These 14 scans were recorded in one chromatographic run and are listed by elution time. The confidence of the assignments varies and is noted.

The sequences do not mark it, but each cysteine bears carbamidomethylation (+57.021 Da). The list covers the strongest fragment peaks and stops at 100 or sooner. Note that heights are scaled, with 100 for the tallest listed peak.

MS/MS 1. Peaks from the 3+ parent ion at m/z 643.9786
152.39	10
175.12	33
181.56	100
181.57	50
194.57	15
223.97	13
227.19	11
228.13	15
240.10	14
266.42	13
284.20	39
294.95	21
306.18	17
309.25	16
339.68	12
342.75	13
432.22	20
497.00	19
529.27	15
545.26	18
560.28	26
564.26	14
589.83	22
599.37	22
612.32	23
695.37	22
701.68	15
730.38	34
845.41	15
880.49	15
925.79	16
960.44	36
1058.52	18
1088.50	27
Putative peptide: IK(ac)TEQAEQDDK(ac)QEQR
Confidence: high, 90%
Elemental formula: C78H128N24O33 | Matched intensity: 33% | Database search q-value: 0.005
Peak assignments: 175.12 y1, 432.22 y3, 560.28 y4, 730.38 y5, 845.41 y6, 960.44 y7, 1088.50 y8, 284.20 b2, 695.37 b6-H2O

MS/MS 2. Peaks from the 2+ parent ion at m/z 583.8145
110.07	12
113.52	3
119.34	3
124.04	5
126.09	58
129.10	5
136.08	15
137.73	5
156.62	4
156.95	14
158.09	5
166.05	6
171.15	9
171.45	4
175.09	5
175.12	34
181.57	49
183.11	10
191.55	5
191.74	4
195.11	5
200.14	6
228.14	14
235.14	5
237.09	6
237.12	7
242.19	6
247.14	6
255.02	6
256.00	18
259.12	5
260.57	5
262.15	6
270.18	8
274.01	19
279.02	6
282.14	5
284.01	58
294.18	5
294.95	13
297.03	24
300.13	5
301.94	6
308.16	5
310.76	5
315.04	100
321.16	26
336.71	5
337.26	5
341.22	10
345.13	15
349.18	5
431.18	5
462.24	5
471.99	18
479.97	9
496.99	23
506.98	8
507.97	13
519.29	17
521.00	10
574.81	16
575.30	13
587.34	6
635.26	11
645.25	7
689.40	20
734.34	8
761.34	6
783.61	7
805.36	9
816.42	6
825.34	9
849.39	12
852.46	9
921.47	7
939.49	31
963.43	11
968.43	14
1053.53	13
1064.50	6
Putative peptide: LNSYK(ac)K(ac)SSR
Confidence: high, 90%
Elemental formula: C50H83N15O17 | Matched intensity: 26% | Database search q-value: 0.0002
Peak assignments: 175.12 y1, 262.15 y2, 349.18 y3, 519.29 y4, 689.40 y5, 852.46 y6, 939.49 y7, 1053.53 y8, 228.14 b2, 158.09 y1-NH3, 200.14 a2, 574.81 prec-H2O++, 575.30 prec-NH3++, 126.09 Imm-K(ac)-NH3, 136.08 Imm-Y

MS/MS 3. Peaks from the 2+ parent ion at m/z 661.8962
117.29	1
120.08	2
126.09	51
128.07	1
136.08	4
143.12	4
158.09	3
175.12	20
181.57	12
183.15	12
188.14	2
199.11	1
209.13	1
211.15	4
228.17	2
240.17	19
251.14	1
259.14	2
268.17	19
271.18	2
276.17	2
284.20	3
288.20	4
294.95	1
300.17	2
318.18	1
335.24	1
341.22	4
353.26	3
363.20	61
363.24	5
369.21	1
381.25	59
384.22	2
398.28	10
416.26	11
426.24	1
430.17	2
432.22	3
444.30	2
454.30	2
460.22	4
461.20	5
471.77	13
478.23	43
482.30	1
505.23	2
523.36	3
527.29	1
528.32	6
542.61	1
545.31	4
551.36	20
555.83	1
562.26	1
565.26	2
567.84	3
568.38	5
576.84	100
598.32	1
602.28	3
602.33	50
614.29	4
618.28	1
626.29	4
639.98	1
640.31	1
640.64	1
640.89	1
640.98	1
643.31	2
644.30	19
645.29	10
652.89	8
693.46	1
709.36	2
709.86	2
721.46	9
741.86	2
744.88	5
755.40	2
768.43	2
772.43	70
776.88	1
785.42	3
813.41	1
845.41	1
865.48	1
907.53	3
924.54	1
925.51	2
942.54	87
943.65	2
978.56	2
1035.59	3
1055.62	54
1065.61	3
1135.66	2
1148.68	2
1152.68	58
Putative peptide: K(ac)PIK(ac)K(ac)GEQIR
Confidence: high, 90%
Elemental formula: C59H103N17O17 | Matched intensity: 74% | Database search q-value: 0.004
Peak assignments: 175.12 y1, 288.20 y2, 416.26 y3, 545.31 y4, 602.33 y5, 772.43 y6, 942.54 y7, 471.77 y7++, 1055.62 y8, 528.32 y8++, 1152.68 y9, 576.84 y9++, 268.17 b2, 381.25 b3, 551.36 b4, 721.46 b5, 907.53 b7, 1035.59 b8, 1148.68 b9, 158.09 y1-NH3, 271.18 y2-NH3, 755.40 y6-NH3, 925.51 y7-NH3, 1135.66 y9-NH3, 567.84 y9-H2O++, 251.14 b2-NH3, 363.24 b3-H2O, 143.12 a1, 240.17 a2, 353.26 a3, 523.36 a4, 693.46 a5, 652.89 prec-H2O++, 183.15 internal PI-CO, 211.15 internal PI, 284.20 internal IK(ac), 341.22 internal K(ac)K(ac), 454.30 internal IK(ac)K(ac), 527.29 internal K(ac)K(ac)GE, 126.09 Imm-K(ac)-NH3

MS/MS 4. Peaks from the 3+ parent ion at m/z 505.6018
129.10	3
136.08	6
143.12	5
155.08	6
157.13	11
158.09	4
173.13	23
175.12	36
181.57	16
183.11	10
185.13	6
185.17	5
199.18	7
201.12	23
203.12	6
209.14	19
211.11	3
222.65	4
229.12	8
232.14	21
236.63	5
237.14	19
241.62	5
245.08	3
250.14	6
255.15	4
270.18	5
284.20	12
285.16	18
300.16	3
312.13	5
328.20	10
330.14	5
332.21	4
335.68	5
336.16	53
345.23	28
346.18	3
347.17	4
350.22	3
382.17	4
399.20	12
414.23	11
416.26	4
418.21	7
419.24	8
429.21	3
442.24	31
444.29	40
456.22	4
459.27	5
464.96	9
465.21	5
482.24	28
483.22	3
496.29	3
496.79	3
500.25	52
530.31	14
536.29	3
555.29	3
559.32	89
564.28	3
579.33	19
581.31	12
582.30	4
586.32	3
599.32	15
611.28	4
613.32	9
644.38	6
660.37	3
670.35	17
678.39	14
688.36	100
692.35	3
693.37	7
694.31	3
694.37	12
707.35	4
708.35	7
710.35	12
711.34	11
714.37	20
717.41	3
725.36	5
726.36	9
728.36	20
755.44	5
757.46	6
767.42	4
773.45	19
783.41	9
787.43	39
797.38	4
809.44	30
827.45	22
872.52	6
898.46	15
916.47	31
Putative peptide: K(ac)NNTVEVEDVK(ac)R
Confidence: high, 90%
Elemental formula: C63H107N19O24 | Matched intensity: 55% | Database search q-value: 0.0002
Peak assignments: 175.12 y1, 345.23 y2, 444.29 y3, 222.65 y3++, 559.32 y4, 688.36 y5, 787.43 y6, 916.47 y7, 285.16 b2, 399.20 b3, 500.25 b4, 599.32 b5, 300.16 b5++, 728.36 b6, 158.09 y1-NH3, 328.20 y2-NH3, 670.35 y5-H2O, 335.68 y5-H2O++, 898.46 y7-H2O, 382.17 b3-NH3, 482.24 b4-H2O, 483.22 b4-NH3, 241.62 b4-H2O++, 581.31 b5-H2O, 710.35 b6-H2O, 711.34 b6-NH3, 143.12 a1, 173.13 internal TV-CO, 183.11 internal TV-H2O, 201.12 internal TV, 211.11 internal VE-H2O, 229.12 internal VE, 245.08 internal ED, 270.18 internal VK(ac), 312.13 internal NNT-H2O, 330.14 internal NNT, 429.21 internal NNTV

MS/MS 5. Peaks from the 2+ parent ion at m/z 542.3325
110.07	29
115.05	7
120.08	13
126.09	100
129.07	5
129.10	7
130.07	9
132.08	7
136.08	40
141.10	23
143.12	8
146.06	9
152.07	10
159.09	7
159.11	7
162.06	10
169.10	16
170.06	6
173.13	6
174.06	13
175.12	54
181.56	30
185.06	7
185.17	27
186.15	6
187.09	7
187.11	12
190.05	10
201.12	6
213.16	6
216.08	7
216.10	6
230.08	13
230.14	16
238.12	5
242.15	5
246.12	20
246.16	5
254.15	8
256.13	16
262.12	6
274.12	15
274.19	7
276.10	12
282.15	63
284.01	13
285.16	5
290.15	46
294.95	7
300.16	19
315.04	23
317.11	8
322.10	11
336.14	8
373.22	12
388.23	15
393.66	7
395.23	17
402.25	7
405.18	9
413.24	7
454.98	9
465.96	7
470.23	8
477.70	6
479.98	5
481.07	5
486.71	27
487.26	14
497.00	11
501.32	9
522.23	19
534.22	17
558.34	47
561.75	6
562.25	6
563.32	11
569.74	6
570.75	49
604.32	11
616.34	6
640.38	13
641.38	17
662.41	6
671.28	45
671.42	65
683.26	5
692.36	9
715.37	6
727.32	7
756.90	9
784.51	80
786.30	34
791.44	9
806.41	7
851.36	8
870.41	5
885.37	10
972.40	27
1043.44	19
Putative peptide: EK(ac)IIK(ac)NVR
Confidence: high, 90%
Elemental formula: C48H86N14O14 | Matched intensity: 31% | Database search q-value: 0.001
Peak assignments: 175.12 y1, 274.19 y2, 388.23 y3, 558.34 y4, 671.42 y5, 784.51 y6, 300.16 b2, 413.24 b3, 282.15 b2-H2O, 395.23 b3-H2O, 126.09 Imm-K(ac)-NH3, 143.12 Imm-K(ac)

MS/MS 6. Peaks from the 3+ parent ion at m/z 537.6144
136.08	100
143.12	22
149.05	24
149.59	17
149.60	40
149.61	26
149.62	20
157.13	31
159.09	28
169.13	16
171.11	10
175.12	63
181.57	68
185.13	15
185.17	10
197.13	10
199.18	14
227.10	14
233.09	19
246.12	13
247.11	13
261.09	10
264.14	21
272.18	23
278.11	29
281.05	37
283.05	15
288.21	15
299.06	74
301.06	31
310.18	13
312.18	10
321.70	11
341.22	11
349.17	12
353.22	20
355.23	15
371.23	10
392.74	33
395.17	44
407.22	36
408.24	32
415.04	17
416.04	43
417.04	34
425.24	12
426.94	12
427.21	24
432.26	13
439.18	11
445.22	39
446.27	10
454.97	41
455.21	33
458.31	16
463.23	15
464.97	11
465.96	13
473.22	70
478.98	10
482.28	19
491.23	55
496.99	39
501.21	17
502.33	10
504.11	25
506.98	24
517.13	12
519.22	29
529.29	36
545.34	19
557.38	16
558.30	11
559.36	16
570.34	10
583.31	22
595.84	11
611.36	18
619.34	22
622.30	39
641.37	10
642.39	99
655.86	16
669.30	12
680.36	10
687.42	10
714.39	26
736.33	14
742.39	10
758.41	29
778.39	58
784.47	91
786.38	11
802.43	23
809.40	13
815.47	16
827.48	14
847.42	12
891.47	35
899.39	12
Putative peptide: ISK(ac)PDPECPSK(ac)LR
Confidence: very low, 35%
Peak assignments: 175.12 y1, 288.21 y2, 458.31 y3, 545.34 y4, 642.39 y5, 321.70 y5++, 802.43 y6, 371.23 b3, 583.31 b5, 680.36 b6, 809.40 b7, 353.22 b3-H2O, 143.12 Imm-K(ac)

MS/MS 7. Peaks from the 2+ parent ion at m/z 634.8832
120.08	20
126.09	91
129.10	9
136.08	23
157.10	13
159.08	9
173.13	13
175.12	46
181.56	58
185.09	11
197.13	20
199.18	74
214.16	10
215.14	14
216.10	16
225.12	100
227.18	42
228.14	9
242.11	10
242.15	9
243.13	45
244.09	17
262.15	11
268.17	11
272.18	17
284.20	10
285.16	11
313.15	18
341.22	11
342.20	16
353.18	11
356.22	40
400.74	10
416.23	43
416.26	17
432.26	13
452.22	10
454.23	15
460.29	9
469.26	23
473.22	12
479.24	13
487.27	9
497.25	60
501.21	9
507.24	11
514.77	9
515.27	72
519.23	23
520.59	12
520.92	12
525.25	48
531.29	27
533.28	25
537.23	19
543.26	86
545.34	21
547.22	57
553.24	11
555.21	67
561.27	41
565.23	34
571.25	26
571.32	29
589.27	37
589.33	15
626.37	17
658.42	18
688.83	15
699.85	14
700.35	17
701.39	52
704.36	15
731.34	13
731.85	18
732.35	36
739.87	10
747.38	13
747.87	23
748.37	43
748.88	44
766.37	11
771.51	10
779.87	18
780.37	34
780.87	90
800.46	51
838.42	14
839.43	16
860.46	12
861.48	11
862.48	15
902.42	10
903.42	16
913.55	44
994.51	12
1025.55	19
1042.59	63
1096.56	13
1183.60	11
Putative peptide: LIEIVK(ac)DAK(ac)R
Confidence: high, 90%
Elemental formula: C57H101N15O17 | Matched intensity: 22% | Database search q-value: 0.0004
Peak assignments: 175.12 y1, 416.26 y3, 531.29 y4, 701.39 y5, 800.46 y6, 400.74 y6++, 913.55 y7, 1042.59 y8, 227.18 b2, 356.22 b3, 199.18 a2, 626.37 prec-NH3++, 126.09 Imm-K(ac)-NH3

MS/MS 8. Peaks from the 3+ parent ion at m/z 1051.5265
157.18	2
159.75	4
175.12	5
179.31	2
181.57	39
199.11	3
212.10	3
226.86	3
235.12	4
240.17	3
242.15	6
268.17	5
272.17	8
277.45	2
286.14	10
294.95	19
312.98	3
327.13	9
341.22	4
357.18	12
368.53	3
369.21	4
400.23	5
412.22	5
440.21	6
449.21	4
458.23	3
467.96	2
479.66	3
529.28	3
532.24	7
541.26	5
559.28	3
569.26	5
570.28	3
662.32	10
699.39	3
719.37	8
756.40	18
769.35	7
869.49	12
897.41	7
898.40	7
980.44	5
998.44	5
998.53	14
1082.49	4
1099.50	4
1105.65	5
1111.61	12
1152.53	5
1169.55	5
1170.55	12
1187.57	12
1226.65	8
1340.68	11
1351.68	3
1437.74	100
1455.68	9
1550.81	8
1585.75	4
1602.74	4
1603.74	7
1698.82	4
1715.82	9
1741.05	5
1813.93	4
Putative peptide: HPCFNLGATTAK(ac)DFIPNDIELGK(ac)EQPR
Confidence: high, 90%
Elemental formula: C139H214N38O44S | Matched intensity: 71% | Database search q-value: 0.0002
Peak assignments: 175.12 y1, 272.17 y2, 400.23 y3, 529.28 y4, 699.39 y5, 756.40 y6, 869.49 y7, 998.53 y8, 1111.61 y9, 1226.65 y10, 1340.68 y11, 1437.74 y12, 719.37 y12++, 1550.81 y13, 235.12 b2, 769.35 b6, 897.41 b8, 449.21 b8++, 1099.50 b10, 1170.55 b11, 1455.68 b13, 1602.74 b14, 1715.82 b15, 980.44 b9-H2O, 1082.49 b10-NH3, 541.26 b10-H2O++, 1152.53 b11-H2O, 662.32 b12-NH3++, 1698.82 b15-NH3, 212.10 internal PN, 242.15 internal AK(ac), 286.14 internal K(ac)D, 327.13 internal PND, 341.22 internal LGK(ac), 357.18 internal AK(ac)D, 440.21 internal IPND, 458.23 internal TAK(ac)D, 569.26 internal PNDIE, 898.40 b8 M+1, 1603.74 b14 M+1

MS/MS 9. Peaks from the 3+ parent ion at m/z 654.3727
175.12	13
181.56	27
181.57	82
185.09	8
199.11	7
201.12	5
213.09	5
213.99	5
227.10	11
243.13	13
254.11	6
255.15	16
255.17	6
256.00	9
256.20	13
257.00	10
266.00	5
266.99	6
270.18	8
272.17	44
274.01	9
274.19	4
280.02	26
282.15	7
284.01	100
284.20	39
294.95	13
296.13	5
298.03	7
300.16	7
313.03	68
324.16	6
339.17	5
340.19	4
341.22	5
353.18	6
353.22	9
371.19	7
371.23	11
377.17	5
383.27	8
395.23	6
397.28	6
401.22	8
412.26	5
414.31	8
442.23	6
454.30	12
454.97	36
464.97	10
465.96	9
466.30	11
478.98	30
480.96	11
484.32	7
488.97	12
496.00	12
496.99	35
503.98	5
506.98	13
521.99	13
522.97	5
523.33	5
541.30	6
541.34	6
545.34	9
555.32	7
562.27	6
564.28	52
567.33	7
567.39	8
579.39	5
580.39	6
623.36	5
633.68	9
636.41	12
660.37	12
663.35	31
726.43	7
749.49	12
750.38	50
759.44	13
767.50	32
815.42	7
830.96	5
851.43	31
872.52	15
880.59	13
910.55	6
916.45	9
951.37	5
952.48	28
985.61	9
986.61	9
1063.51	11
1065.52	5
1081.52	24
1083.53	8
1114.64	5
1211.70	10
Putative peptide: IK(ac)LK(ac)SLLETTSVYEPR
Confidence: high, 90%
Elemental formula: C89H149N21O28 | Matched intensity: 34% | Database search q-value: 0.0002
Peak assignments: 175.12 y1, 272.17 y2, 401.22 y3, 564.28 y4, 663.35 y5, 750.38 y6, 851.43 y7, 952.48 y8, 1081.52 y9, 284.20 b2, 397.28 b3, 567.39 b4, 767.50 b6, 880.59 b7, 255.15 y2-NH3, 1063.51 y9-H2O, 636.41 b5-H2O, 749.49 b6-H2O, 256.20 a2, 353.22 internal LK(ac)S-H2O, 371.23 internal LK(ac)S, 454.30 internal K(ac)LK(ac)

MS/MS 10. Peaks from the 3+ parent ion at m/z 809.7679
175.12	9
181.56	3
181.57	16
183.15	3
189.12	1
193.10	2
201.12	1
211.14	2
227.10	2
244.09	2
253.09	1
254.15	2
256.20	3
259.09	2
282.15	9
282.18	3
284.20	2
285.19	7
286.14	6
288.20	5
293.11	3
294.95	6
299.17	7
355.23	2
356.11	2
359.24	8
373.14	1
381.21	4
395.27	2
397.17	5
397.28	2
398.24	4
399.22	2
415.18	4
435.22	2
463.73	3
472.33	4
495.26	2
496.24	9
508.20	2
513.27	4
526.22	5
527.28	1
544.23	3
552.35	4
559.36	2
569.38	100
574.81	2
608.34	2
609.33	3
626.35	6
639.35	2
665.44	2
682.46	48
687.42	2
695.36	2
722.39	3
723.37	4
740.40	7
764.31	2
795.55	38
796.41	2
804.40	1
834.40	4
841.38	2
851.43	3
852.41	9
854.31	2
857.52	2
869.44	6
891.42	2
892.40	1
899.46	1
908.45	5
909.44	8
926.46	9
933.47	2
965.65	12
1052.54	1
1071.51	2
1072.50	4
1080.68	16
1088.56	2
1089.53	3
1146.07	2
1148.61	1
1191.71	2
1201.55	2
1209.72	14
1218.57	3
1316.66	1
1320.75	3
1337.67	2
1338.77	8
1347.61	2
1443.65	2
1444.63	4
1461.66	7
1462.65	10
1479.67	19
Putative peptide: QK(ac)VDLNEGYEEDK(ac)LLPLALR
Confidence: high, 90%
Elemental formula: C108H175N27O36 | Matched intensity: 80% | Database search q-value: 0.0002
Peak assignments: 175.12 y1, 288.20 y2, 359.24 y3, 472.33 y4, 569.38 y5, 285.19 y5++, 682.46 y6, 795.55 y7, 965.65 y8, 1080.68 y9, 1209.72 y10, 1338.77 y11, 299.17 b2, 398.24 b3, 513.27 b4, 626.35 b5, 740.40 b6, 869.44 b7, 435.22 b7++, 926.46 b8, 463.73 b8++, 1089.53 b9, 1218.57 b10, 1347.61 b11, 1462.65 b12, 552.35 y5-NH3, 665.44 y6-NH3, 1191.71 y10-H2O, 1320.75 y11-H2O, 282.15 b2-NH3, 381.21 b3-NH3, 495.26 b4-H2O, 496.24 b4-NH3, 608.34 b5-H2O, 609.33 b5-NH3, 722.39 b6-H2O, 723.37 b6-NH3, 851.43 b7-H2O, 852.41 b7-NH3, 908.45 b8-H2O, 909.44 b8-NH3, 1071.51 b9-H2O, 1072.50 b9-NH3, 1444.63 b12-H2O, 183.15 internal LP-CO, 211.14 internal LP, 244.09 internal NE, 256.20 internal K(ac)L-CO, 259.09 internal EE, 282.18 internal PLA, 284.20 internal K(ac)L, 286.14 internal DK(ac), 293.11 internal YE, 395.27 internal LPLA, 397.17 internal EDK(ac)-H2O, 397.28 internal K(ac)LL, 399.22 internal DK(ac)L, 415.18 internal EDK(ac), 544.23 internal EEDK(ac)

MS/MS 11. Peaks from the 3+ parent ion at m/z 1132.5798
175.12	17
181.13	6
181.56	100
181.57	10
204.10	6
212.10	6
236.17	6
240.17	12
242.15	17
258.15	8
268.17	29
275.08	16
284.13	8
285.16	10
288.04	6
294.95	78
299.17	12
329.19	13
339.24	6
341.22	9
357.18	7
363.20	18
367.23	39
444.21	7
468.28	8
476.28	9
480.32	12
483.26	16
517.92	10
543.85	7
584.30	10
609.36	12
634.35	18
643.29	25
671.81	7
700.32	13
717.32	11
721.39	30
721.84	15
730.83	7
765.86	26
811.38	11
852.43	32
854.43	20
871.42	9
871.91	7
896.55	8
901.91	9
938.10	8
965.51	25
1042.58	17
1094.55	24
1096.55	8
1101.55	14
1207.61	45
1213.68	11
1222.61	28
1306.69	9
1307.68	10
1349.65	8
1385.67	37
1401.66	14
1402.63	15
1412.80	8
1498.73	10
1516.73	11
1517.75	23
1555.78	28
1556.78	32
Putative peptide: LQDETPK(ac)VIEYPTNK(ac)GLYQEIMSGTISTR
Confidence: high, 90%
Elemental formula: C149H239N37O51S | Matched intensity: 37% | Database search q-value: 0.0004
Peak assignments: 175.12 y1, 363.20 y3, 476.28 y4, 634.35 y6, 721.39 y7, 852.43 y8, 965.51 y9, 483.26 y9++, 1094.55 y10, 1222.61 y11, 1385.67 y12, 1555.78 y14, 242.15 b2, 357.18 b3, 854.43 b7, 1556.78 b13, 341.22 internal K(ac)GL, 367.23 internal PK(ac)V, 468.28 internal TPK(ac)V, 480.32 internal PK(ac)VI, 609.36 internal PK(ac)VIE

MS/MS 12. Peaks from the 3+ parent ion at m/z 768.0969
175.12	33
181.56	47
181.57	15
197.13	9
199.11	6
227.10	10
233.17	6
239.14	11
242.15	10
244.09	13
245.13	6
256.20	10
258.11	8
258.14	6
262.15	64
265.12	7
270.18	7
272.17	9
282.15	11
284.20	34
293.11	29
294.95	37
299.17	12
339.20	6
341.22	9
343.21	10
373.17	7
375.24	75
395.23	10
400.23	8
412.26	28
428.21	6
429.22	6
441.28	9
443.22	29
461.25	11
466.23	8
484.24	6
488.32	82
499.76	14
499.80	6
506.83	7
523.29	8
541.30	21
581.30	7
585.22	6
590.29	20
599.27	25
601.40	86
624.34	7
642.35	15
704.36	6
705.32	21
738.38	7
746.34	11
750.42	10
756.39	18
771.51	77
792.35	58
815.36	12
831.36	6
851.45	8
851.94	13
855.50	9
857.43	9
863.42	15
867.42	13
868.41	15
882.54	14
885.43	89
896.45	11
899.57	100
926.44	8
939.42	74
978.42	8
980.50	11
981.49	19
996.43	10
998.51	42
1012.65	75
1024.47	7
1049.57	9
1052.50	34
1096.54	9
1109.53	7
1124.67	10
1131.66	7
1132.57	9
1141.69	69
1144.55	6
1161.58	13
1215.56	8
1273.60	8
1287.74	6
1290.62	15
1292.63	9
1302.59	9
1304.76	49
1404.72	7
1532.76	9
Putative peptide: IK(ac)QETNELYELQK(ac)IIISR
Confidence: moderate, 75%
Peak assignments: 175.12 y1, 262.15 y2, 375.24 y3, 488.32 y4, 601.40 y5, 771.51 y6, 899.57 y7, 1012.65 y8, 506.83 y8++, 1141.69 y9, 1304.76 y10, 284.20 b2, 412.26 b3, 541.30 b4, 642.35 b5, 756.39 b6, 885.43 b7, 443.22 b7++, 998.51 b8, 499.76 b8++, 1161.58 b9, 581.30 b9++, 1290.62 b10, 851.45 b13++, 245.13 y2-NH3, 882.54 y7-NH3, 441.28 y7-H2O++, 1124.67 y9-NH3, 1287.74 y10-NH3, 395.23 b3-NH3, 523.29 b4-H2O, 624.34 b5-H2O, 738.38 b6-H2O, 867.42 b7-H2O, 868.41 b7-NH3, 980.50 b8-H2O, 981.49 b8-NH3, 1144.55 b9-NH3, 1273.60 b10-NH3, 256.20 a2, 857.43 a7, 242.15 internal LQ, 244.09 internal NE, 258.11 internal QE, 265.12 internal YE-CO, 293.11 internal YE, 299.17 internal K(ac)Q, 428.21 internal K(ac)QE, 851.94 b13++ M+1

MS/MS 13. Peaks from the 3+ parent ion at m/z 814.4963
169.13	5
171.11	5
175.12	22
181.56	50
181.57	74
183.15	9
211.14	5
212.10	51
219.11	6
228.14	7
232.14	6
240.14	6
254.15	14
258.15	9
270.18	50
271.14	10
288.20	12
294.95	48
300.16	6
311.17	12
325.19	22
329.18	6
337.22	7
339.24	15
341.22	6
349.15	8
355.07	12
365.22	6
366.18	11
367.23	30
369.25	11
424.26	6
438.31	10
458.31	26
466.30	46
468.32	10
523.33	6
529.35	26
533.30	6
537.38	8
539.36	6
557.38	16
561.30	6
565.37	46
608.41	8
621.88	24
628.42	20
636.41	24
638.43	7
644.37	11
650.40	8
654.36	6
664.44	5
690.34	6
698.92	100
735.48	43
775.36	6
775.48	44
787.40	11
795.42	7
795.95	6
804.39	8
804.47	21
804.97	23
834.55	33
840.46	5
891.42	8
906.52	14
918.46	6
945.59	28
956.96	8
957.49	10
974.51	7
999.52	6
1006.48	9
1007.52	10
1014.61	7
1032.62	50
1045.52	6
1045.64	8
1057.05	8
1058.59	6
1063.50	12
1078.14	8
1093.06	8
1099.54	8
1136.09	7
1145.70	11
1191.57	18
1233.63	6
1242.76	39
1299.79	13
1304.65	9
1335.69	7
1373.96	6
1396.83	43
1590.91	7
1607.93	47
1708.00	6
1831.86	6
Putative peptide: VK(ac)PVGIVVPNPGPLSK(ac)FAVK(ac)LR
Confidence: high, 90%
Elemental formula: C116H193N29O28 | Matched intensity: 64% | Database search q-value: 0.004
Peak assignments: 175.12 y1, 288.20 y2, 458.31 y3, 557.38 y4, 628.42 y5, 775.48 y6, 945.59 y7, 1032.62 y8, 1145.70 y9, 1242.76 y10, 621.88 y10++, 1299.79 y11, 650.40 y11++, 1396.83 y12, 698.92 y12++, 1607.93 y14, 804.47 y14++, 270.18 b2, 367.23 b3, 466.30 b4, 523.33 b5, 636.41 b6, 735.48 b7, 834.55 b8, 1045.64 b10, 1014.61 y8-H2O, 1590.91 y14-NH3, 795.95 y14-NH3++, 1078.14 y20-NH3++, 339.24 a3, 438.31 a4, 608.41 a6, 171.11 internal GI, 183.15 internal PL-CO, 211.14 internal PL, 212.10 internal PN, 219.11 internal FA, 240.14 internal SK(ac)-H2O, 254.15 internal PVG, 258.15 internal SK(ac), 311.17 internal VPN, 341.22 internal AVK(ac), 365.22 internal PGPL, 366.18 internal PNPG, 369.25 internal VGIV, 424.26 internal K(ac)PVG, 565.37 internal PVGIVV, 804.97 y14++ M+1

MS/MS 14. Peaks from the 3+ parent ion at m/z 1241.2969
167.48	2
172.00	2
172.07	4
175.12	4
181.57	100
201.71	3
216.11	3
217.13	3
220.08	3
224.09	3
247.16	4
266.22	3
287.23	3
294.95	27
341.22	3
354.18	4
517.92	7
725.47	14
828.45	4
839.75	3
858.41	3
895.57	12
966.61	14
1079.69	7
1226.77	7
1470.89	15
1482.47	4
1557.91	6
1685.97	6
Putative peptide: GNVTIDSNDGQDHN(deam)NINNLQSPFFIAGIPINLLR
Confidence: very low, 20%
Competing matches: GNVTIDSNDGQDHNNIN(deam)NLQSPFFIAGIPINLLR, very low, 15%; GNVTIDSN(deam)DGQDHNNINNLQSPFFIAGIPINLLR, very low, 15%; GNVTIDSNDGQDHNN(deam)INNLQSPFFIAGIPINLLR, very low, 15%
Peak assignments, assuming the first: 175.12 y1, 725.47 y6, 895.57 y8, 966.61 y9, 1079.69 y10, 1226.77 y11, 1470.89 y13, 1557.91 y14, 1685.97 y15, 172.07 b2, 354.18 b4-H2O, 341.22 internal INL

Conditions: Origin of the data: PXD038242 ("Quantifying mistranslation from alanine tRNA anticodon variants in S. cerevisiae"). The sample was taken from Saccharomyces cerevisiae. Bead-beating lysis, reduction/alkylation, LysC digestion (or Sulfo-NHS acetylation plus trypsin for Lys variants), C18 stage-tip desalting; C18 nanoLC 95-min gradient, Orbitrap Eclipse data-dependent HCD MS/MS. Sample conditions: material: cells; medium: medium lacking leucine and uracil. The proteins underwent trypsin digestion. Data were collected with HCD fragmentation on Orbitrap Eclipse.